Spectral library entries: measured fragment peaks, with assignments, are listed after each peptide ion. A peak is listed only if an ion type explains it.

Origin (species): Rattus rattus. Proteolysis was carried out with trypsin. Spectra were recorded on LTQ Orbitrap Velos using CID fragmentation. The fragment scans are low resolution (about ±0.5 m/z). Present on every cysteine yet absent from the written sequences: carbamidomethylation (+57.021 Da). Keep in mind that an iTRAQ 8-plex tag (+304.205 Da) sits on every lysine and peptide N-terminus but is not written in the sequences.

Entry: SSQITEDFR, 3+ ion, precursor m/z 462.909
BEGIN PEAKS
175.1|2 [y1]
322.3|27 [y2]
334.4|39 [y5^2]
360.9|40 [b4^2]
390.9|25 [y6^2]
392.3|15 [b1]
393.4|5 [b1 13C]
402.5|10 [b5-H2O^2]
411.4|51 [b5^2]
437.3|26 [y3]
438.3|4 [y3 13C]
479.3|7 [b2]
524.4|19 [b7-H2O^2]
566.3|46 [y4]
567.3|12 [y4 13C]
589.4|4 [b3-H2O]
607.4|84 [b3]
608.3|15 [b3 13C]
667.3|100 [y5]
668.3|27 [y5 13C]
720.4|26 [b4]
721.5|6 [b4 13C]
762.4|5 [y6-H2O]
780.5|19 [y6]
781.4|7 [y6 13C]
END PEAKS
Conf.: 99%

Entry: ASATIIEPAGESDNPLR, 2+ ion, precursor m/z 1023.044
BEGIN PEAKS
376.3|18 [b1]
445.4|6 [b2-H2O]
463.3|7 [b2]
482.4|6 [y4-NH3]
499.4|36 [y4]
500.4|6 [y4 13C]
516.4|6 [b3-H2O]
534.4|11 [b3]
617.4|23 [b4-H2O]
635.4|19 [b4]
636.4|4 [b4 13C]
701.5|12 [y6]
702.5|4 [y6 13C]
720.5|5 [a5]
730.6|18 [b5-H2O]
748.6|28 [b5]
749.6|8 [b5 13C]
861.7|29 [b6]
862.7|9 [b6 13C]
887.5|7 [y8]
958.6|6 [y9]
962.7|4 [a7]
972.7|4 [b7-H2O]
990.7|48 [b7]
991.7|16 [b7 13C]
1037.6|3 [y10-H2O]
1038.6|4 [y10-NH3]
1055.6|100 [y10]
1056.6|46 [y10 13C]
1158.7|3 [b9]
1166.6|12 [y11-H2O]
1184.6|31 [y11]
1185.6|16 [y11 13C]
1297.7|46 [y12]
1298.7|25 [y12 13C]
1344.8|5 [b11]
1410.7|15 [y13]
1411.7|10 [y13 13C]
1511.8|18 [y14]
1512.8|12 [y14 13C]
1546.8|13 [b13]
1547.8|10 [b13 13C]
1582.8|10 [y15]
1583.8|8 [y15 13C]
1651.8|3 [y16-H2O]
1660.8|3 [b14]
1669.8|28 [y16]
1670.8|23 [y16 13C]
1740.9|35 [b15-NH3]
1741.9|29 [b15-NH3 13C]
END PEAKS
Conf.: 99%

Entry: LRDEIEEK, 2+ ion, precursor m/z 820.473
BEGIN PEAKS
418.3|16 [b1]
451.4|57 [y1]
562.3|23 [y2-H2O]
574.4|15 [b2]
580.4|35 [y2]
581.3|10 [y2 13C]
672.5|14 [b3-NH3]
689.5|98 [b3]
690.4|25 [b3 13C]
709.5|20 [y3]
931.6|23 [b5]
932.6|11 [b5 13C]
933.7|24 [y5-H2O]
951.6|38 [y5]
952.6|13 [y5 13C]
1032.7|11 [a6]
1060.6|90 [b6]
1061.6|37 [b6 13C]
1066.6|29 [y6]
1067.7|11 [y6 13C]
1189.6|100 [b7]
1190.6|49 [b7 13C]
1222.6|10 [y7]
END PEAKS
Conf.: 99%